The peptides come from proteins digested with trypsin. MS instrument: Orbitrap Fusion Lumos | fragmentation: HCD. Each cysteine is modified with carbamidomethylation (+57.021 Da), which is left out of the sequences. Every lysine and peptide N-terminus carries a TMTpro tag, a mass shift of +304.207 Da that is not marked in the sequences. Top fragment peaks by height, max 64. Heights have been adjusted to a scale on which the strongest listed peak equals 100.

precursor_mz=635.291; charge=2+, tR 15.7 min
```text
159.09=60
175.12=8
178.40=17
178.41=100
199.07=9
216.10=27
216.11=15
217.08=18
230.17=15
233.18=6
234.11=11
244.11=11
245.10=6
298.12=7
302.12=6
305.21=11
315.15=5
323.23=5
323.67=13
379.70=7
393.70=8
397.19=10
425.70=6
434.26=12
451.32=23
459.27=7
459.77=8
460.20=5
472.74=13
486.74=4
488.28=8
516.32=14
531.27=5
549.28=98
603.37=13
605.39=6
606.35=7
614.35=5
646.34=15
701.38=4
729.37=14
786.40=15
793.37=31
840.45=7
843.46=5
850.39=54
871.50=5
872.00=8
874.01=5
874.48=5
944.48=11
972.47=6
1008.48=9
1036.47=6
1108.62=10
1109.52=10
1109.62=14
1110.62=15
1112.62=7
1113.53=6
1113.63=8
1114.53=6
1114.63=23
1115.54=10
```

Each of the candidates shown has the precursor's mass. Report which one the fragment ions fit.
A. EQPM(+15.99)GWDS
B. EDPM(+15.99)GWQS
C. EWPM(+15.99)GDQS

Answer: B
b and y ions matched to peaks: 1 for A, 7 for B and 3 for C.

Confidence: secure
Fragment annotation: 159.09 -> W immonium | 216.10 -> y2-H2O | 217.08 -> y2-NH3 | 234.11 -> y2 | 302.12 -> int(PM(+15.99)G) | 305.21 -> cleaved tag | 434.26 -> b1 | 531.27 -> b2-H2O | 549.28 -> b2 | 646.34 -> b3 | 729.37 -> b4-CH4SO | 786.40 -> b5-CH4SO | 793.37 -> b4 | 850.39 -> b5 | 972.47 -> b6-CH4SO | 1008.48 -> a6 | 1036.47 -> b6